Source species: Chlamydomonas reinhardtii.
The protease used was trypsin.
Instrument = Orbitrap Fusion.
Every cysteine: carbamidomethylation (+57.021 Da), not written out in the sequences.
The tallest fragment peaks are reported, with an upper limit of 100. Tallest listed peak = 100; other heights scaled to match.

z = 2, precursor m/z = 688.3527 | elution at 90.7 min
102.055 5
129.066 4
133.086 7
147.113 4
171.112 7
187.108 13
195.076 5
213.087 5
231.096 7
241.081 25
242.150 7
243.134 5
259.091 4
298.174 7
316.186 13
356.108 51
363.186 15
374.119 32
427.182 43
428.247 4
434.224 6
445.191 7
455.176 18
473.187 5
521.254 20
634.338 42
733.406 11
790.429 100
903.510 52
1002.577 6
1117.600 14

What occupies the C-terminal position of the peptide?
Lysine [K].

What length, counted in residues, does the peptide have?
The peptide is 13 residues long.

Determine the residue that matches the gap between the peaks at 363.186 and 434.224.
Delta = 71.038; match: alanine (A) (residue mass 71.037).

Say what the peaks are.
mz,ion
102.055,a1
147.113,y1
171.112,int. IG
231.096,a2
241.081,b2-H2O
259.091,b2
356.108,b3-H2O
363.186,y3
374.119,b3
434.224,y4
445.191,a4
455.176,b4-H2O
473.187,b4
521.254,y5
634.338,y6
733.406,y7
790.429,y8
903.510,y9
1002.577,y10
1117.600,y11

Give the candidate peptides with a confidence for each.
EEDVIGVLSASEK
Assignment confidence: 99%
Close rivals: none in contention

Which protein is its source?
20 kDa chaperonin, chloroplastic (CHLRE_08g358562v5, A0A2K3DG79), residues 107 to 119.